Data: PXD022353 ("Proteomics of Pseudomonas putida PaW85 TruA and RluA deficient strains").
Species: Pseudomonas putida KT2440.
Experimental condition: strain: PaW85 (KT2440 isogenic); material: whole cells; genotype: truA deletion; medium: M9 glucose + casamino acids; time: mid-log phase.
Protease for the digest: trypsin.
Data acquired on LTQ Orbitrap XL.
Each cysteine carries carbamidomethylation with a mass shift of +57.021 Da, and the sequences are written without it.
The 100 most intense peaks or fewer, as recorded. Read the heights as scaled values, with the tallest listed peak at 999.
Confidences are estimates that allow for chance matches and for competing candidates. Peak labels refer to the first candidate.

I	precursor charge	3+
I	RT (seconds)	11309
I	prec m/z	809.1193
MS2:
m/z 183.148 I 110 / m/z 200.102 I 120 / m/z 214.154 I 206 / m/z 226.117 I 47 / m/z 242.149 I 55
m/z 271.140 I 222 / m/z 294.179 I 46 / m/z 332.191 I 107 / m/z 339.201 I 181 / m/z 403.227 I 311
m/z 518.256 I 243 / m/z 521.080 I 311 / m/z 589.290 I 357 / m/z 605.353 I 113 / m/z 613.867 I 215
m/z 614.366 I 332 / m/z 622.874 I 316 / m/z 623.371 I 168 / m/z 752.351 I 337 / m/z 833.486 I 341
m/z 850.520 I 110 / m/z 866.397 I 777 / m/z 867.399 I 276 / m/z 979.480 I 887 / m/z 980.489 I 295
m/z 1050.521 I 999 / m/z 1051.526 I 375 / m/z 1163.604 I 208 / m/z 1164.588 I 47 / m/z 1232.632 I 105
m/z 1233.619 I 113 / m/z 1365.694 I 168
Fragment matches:
y3 +GQK	332.191
y4 +A	403.227
y5 +D	518.256
y6 +A	589.290
y7 +Y	752.351
y8 +N	866.397
y9 +L	979.480
y10 +A	1050.521
y11 +L	1163.604
y13 +TT	1365.694
b2 +QL	242.149
b8	850.520
b8-NH3	833.486
b12-H2O²⁺	622.874
a2	214.154
internal-PQ	226.117
internal-PQL	339.201
b12-H2O²⁺ isotope	623.371
y8 isotope	867.399
y9 isotope	980.489
y10 isotope	1051.526
Top candidate: QLAAKPQLPITTLALNYADAGQK (99%)
Modifications: none | Chemical formula: C109H181N29O33 | Matched intensity: 80% | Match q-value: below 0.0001 | Source protein: Lipoprotein (PP_1325, Q88N87) | Taxon: Pseudomonas putida | Precursor neutral mass: 2424.336 Da | Order not shown by the fragments: Q1-L2, A3-L8, P9-I10, G21-K23